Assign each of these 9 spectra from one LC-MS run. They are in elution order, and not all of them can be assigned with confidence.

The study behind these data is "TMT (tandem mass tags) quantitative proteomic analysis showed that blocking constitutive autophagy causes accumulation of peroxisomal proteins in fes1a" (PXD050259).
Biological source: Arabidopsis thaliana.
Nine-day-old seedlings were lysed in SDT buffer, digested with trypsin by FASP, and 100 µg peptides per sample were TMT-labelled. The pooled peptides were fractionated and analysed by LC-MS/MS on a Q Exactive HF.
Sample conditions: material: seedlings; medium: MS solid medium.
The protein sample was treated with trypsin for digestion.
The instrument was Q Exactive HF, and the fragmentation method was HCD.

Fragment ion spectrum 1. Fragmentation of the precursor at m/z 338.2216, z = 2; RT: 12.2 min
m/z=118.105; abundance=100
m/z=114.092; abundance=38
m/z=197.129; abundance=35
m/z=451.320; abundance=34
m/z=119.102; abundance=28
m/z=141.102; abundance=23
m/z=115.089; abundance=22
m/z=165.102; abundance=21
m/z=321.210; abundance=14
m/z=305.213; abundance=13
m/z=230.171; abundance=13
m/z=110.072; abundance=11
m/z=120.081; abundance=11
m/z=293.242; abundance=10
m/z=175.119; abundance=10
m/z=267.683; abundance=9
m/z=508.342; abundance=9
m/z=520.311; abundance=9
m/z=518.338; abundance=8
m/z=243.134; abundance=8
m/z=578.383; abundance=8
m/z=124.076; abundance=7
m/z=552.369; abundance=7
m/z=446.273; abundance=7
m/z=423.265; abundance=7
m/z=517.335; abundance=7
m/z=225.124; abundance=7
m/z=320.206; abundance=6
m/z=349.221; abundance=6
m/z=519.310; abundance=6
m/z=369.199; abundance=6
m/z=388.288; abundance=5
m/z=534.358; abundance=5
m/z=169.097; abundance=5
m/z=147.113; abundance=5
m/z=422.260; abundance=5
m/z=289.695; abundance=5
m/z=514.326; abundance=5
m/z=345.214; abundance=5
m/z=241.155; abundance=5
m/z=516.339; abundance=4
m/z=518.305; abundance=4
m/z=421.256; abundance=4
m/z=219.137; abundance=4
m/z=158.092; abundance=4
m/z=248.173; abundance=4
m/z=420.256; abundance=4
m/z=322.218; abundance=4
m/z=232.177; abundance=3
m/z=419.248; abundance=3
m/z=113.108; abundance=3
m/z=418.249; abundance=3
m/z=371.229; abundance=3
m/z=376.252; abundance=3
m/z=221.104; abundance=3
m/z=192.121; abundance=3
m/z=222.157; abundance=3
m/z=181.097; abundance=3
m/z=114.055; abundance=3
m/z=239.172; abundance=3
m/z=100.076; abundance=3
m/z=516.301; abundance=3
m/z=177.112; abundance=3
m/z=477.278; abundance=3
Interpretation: unknown

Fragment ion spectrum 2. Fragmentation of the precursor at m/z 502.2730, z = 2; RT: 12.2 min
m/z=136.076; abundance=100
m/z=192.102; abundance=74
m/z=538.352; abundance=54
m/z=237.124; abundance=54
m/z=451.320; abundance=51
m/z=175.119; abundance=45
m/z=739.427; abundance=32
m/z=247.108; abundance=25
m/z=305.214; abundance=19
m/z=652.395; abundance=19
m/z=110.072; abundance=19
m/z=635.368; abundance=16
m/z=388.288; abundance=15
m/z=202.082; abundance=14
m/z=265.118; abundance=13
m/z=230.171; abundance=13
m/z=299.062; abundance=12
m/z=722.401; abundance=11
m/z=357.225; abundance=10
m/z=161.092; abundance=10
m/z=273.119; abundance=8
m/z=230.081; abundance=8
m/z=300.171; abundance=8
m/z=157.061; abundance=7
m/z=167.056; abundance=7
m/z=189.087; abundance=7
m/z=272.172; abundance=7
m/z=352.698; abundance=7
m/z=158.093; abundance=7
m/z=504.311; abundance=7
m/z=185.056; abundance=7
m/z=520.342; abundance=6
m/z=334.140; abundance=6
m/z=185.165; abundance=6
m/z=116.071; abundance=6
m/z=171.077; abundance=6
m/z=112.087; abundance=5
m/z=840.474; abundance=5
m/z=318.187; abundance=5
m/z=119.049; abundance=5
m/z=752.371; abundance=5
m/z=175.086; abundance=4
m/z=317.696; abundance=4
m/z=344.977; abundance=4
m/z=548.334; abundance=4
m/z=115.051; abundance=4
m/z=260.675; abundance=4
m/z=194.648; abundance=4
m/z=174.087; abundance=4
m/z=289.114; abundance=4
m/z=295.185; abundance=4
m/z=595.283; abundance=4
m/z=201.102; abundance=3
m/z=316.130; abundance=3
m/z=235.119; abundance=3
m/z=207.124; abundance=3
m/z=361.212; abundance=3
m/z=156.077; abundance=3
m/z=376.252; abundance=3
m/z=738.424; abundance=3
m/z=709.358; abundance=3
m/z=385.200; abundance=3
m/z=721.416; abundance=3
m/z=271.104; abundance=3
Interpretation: not identified

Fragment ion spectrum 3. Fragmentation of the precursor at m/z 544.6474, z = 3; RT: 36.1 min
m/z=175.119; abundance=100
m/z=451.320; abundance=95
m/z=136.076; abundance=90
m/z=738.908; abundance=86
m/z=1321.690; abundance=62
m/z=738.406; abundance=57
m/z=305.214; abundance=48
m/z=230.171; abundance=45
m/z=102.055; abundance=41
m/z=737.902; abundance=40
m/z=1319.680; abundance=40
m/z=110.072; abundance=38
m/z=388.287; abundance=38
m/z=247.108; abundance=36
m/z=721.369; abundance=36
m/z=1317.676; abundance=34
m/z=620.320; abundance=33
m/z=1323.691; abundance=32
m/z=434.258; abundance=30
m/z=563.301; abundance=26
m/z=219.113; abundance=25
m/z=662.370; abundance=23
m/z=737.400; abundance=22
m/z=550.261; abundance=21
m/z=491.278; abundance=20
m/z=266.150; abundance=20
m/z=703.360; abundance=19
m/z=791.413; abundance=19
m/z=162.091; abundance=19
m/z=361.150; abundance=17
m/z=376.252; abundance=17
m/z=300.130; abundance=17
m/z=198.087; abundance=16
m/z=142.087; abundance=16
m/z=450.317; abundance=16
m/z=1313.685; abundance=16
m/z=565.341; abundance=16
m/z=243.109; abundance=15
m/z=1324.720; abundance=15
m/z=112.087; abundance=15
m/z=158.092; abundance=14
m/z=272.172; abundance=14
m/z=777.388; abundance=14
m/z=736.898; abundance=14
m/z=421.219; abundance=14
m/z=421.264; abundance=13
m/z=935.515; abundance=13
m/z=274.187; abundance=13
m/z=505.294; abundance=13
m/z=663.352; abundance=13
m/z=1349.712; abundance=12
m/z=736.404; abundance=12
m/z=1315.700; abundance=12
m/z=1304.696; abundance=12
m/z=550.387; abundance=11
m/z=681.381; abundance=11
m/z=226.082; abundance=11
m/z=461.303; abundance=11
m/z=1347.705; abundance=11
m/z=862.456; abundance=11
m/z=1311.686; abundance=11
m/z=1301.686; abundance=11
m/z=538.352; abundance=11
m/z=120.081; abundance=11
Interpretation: [TMTpro]-EEVEAYK[TMTpro]R (75%) or [TMTpro]-EEDLK[TMTpro]SFR (10%)
Ion assignments (best match): 102.055: immonium E | 112.087: immonium R-NH3 | 136.076: immonium Y | 158.092: y1-NH3 | 175.119: y1 | 305.214: cleaved tag | 421.264: y4++ | 434.258: b1 | 563.301: b2 | 662.370: b3 | 791.413: b4 | 862.456: b5

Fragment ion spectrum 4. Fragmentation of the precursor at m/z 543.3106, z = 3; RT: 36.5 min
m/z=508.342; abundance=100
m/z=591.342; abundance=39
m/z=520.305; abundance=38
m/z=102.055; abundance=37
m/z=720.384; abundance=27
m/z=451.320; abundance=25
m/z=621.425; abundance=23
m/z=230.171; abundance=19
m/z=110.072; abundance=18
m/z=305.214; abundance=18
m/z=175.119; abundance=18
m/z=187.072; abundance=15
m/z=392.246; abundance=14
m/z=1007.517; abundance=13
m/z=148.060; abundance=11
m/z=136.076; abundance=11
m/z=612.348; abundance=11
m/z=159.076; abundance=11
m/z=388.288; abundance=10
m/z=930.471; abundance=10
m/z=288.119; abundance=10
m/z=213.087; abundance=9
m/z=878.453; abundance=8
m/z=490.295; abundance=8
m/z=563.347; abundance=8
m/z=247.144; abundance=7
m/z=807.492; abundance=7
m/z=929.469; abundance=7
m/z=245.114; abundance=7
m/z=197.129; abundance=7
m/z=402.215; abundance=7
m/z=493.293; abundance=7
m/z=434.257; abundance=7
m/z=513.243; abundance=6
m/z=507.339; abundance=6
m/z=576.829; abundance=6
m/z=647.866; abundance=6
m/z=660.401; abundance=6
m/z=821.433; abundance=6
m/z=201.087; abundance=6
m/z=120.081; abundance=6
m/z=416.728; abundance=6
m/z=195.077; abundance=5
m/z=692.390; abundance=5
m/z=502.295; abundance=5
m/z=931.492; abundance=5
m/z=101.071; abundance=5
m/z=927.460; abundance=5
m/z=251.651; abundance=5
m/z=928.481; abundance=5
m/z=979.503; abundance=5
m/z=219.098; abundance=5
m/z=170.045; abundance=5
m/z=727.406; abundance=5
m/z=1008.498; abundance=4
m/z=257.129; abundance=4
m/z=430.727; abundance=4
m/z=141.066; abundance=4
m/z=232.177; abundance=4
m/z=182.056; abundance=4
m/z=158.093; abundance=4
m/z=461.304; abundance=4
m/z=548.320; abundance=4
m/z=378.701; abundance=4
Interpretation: [TMTpro]-QASETENIK[TMTpro] (30%) or [TMTpro]-QSAETENIK[TMTpro] (10%)
Ion assignments (best match): 101.071: immonium Q | 102.055: immonium E | 305.214: cleaved tag | 451.320: y1 | 563.347: a3 | 591.342: b3 | 692.390: a4 | 720.384: b4 | 807.492: y4 | 821.433: b5

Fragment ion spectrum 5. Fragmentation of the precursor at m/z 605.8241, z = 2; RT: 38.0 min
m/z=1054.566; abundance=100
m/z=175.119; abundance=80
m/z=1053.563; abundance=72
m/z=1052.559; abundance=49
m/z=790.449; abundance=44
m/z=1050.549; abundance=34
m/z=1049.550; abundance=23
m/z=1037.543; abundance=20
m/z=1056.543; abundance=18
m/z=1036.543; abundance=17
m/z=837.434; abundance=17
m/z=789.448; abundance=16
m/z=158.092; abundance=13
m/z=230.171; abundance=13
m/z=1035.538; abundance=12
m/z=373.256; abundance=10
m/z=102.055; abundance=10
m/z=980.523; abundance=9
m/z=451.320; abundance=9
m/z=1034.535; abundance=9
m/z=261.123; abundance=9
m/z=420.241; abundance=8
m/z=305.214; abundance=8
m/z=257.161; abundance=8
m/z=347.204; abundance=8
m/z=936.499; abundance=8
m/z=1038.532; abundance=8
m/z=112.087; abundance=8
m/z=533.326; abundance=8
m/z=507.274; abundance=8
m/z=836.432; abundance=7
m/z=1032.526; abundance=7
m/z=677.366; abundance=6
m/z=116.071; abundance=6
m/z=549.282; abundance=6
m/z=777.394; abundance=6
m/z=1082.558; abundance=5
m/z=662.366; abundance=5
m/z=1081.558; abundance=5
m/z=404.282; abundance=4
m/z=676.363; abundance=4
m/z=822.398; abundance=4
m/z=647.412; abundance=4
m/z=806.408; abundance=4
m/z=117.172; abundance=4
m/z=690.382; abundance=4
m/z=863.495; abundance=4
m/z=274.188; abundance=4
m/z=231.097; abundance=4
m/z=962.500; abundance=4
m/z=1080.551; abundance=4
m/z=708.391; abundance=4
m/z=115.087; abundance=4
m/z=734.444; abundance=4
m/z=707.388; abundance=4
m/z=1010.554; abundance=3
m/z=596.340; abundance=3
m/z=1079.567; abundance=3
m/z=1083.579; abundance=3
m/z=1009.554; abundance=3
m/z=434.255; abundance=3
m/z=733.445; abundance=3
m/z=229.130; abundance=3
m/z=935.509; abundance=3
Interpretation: [TMTpro]-EVEC[Carbamidomethyl]LTR (50%)
Ion assignments: 102.055: immonium E | 112.087: immonium R-NH3 | 158.092: y1-NH3 | 175.119: y1 | 305.214: cleaved tag | 434.255: b1 | 533.326: b2 | 549.282: y4 | 662.366: b3 | 777.394: y6 | 822.398: b4

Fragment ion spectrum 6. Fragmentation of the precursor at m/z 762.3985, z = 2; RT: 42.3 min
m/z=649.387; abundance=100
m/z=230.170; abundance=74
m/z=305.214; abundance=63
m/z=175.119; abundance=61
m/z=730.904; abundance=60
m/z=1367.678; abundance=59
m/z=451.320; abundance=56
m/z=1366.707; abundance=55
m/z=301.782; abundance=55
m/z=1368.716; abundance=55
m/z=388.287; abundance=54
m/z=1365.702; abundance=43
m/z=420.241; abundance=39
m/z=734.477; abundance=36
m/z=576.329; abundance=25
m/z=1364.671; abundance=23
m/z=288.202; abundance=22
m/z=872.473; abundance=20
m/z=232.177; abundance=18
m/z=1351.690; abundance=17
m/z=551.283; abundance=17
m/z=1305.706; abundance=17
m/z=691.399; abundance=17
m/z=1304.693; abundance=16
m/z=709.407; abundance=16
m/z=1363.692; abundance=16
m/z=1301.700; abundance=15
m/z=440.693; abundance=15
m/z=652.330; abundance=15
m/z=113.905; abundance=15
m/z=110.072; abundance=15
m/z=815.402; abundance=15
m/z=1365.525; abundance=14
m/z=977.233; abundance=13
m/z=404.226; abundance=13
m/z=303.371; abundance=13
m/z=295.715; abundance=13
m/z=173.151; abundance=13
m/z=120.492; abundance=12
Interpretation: [TMTpro]-DMTYEEK[TMTpro] (70%)
Ion assignments: 305.214: cleaved tag | 420.241: b1 | 451.320: y1 | 551.283: b2 | 652.330: b3 | 691.399: y3-H2O | 709.407: y3 | 815.402: b4 | 872.473: y4

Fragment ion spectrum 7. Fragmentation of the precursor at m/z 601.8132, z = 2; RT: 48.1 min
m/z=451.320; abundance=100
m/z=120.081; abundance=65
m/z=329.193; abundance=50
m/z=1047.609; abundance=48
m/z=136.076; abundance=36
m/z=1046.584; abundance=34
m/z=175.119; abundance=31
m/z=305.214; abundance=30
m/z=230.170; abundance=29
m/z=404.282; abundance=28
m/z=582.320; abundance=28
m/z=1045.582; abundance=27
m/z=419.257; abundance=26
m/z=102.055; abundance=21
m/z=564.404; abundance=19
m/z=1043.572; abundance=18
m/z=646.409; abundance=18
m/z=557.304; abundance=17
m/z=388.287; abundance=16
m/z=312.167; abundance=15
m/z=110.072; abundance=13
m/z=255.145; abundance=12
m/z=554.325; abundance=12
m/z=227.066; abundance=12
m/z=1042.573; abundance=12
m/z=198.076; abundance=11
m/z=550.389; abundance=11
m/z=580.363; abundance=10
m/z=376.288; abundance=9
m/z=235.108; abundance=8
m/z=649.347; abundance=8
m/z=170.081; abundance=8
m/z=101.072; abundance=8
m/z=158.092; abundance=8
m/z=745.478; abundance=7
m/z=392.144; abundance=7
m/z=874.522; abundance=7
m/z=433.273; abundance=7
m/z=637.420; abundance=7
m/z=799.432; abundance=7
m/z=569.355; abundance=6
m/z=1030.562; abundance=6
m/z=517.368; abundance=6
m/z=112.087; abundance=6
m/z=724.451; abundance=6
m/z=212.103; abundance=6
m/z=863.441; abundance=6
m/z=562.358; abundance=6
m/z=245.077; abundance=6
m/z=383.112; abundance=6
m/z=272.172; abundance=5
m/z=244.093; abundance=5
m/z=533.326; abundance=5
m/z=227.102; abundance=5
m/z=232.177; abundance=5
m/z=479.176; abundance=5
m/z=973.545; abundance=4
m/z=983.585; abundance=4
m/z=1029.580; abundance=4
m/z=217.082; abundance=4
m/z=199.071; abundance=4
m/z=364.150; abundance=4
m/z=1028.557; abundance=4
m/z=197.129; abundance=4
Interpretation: [Acetyl]-SDFSSSVK[TMTpro] (90%)
Ion assignments: 102.055: a1 | 120.081: immonium F | 217.082: a2 | 227.066: b2-H2O | 245.077: b2 | 305.214: cleaved tag | 364.150: a3 | 392.144: b3 | 451.320: y1 | 479.176: b4 | 550.389: y2 | 637.420: y3 | 724.451: y4
Probably co-isolated: [TMTpro]-VIEVEGPR [z=2] - 175.119: y1 | 272.172: y2 | 329.193: y3 | 517.368: b2 | 557.304: y5 | 646.409: b3 | 745.478: b4 | 799.432: y7 | 874.522: b5

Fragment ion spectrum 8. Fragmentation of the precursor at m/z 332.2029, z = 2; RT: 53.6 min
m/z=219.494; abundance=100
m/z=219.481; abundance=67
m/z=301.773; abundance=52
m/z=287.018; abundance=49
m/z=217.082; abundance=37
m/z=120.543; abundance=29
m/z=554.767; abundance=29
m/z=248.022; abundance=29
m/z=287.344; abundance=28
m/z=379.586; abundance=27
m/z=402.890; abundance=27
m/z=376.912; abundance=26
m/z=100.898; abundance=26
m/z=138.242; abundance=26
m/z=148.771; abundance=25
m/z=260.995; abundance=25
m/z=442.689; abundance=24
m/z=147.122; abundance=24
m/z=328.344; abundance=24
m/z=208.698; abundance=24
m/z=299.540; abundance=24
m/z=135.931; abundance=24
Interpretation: unknown

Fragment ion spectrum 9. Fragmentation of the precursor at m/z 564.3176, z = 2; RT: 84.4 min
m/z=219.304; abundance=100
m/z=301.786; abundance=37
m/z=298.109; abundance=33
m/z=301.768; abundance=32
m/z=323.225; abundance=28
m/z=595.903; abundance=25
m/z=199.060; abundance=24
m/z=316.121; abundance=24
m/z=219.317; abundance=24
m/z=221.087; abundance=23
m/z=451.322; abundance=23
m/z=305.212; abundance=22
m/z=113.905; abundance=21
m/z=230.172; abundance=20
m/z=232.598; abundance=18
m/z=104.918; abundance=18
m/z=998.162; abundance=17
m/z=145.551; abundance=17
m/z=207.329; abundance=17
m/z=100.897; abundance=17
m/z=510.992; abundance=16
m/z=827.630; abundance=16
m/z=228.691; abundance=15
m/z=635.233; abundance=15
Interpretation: no reliable match